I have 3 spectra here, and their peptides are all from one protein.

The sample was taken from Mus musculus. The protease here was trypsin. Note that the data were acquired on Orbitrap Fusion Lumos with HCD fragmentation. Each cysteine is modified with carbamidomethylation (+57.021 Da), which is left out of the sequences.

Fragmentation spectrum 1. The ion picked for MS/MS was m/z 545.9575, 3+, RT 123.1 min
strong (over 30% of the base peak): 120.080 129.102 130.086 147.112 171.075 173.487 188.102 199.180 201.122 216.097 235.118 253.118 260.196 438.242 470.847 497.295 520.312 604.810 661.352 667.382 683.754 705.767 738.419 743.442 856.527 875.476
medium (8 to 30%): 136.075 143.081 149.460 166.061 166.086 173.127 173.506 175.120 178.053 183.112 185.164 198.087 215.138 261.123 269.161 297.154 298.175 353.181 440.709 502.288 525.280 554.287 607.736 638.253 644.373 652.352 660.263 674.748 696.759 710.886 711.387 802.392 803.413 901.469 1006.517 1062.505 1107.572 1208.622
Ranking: {"NTVLTTMHAFPYIK": 0.99}
Assigned peaks: 147.112 y1 | 260.196 y2 | 520.312 y4 | 667.382 y5 | 738.419 y6 | 875.476 y7 | 438.242 y7^2 | 1006.517 y8 | 1107.572 y9 | 554.287 y9^2 | 1208.622 y10 | 604.810 y10^2 | 661.352 y11^2 | 710.886 y12^2 | 216.097 b2 | 129.102 y1-H2O | 130.086 y1-NH3 | 652.352 y11-H2O^2 | 198.087 b2-H2O | 297.154 b3-H2O | 188.102 a2 | 120.080 F immonium | 136.075 Y immonium | 711.387 y12^2+i

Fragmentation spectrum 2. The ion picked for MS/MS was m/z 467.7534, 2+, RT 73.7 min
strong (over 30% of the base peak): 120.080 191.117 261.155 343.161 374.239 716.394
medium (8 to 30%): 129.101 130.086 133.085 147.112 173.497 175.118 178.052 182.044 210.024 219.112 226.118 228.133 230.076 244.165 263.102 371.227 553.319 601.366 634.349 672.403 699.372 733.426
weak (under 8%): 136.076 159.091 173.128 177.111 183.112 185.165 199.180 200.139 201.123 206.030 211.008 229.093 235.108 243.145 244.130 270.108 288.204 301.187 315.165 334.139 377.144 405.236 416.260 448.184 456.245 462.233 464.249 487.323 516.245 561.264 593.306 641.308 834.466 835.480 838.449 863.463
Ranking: {"AFDNIINK": 0.99}
Assigned peaks: 147.112 y1 | 261.155 y2 | 374.239 y3 | 487.323 y4 | 244.165 y4^2 | 601.366 y5 | 301.187 y5^2 | 716.394 y6 | 863.463 y7 | 219.112 b2 | 334.139 b3 | 448.184 b4 | 561.264 b5 | 129.101 y1-H2O | 130.086 y1-NH3 | 243.145 y2-H2O | 244.130 y2-NH3 | 699.372 y6-NH3 | 191.117 a2 | 200.139 int. NI-CO | 228.133 int. NI | 230.076 int. DN | 235.108 int. FD-CO | 263.102 int. FD | 343.161 int. DNI | 377.144 int. FDN | 456.245 int. DNII | 120.080 F immonium

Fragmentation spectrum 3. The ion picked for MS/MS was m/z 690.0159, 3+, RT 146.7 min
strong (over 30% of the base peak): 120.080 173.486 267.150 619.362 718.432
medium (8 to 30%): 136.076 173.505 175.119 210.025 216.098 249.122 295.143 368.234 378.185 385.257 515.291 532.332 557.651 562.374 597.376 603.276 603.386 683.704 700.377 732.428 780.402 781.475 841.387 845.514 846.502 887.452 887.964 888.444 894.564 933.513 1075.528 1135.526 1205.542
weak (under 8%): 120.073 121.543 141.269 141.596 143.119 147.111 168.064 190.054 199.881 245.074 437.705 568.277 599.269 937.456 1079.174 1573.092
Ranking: {"FFTLCHSLESQVSFPIR": 0.99}
Assigned peaks: 175.119 y1 | 385.257 y3 | 532.332 y4 | 619.362 y5 | 718.432 y6 | 933.513 y8 | 700.377 y12^2 | 887.452 y15^2 | 295.143 b2 | 1135.526 b9 | 568.277 b9^2 | 368.234 y3-NH3 | 515.291 y4-NH3 | 378.185 b3-H2O | 267.150 a2 | 216.098 int. SQ | 249.122 int. FT | 120.080 F immonium

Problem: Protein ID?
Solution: Dedicator of cytokinesis protein 8 (Dock8, Q8C147).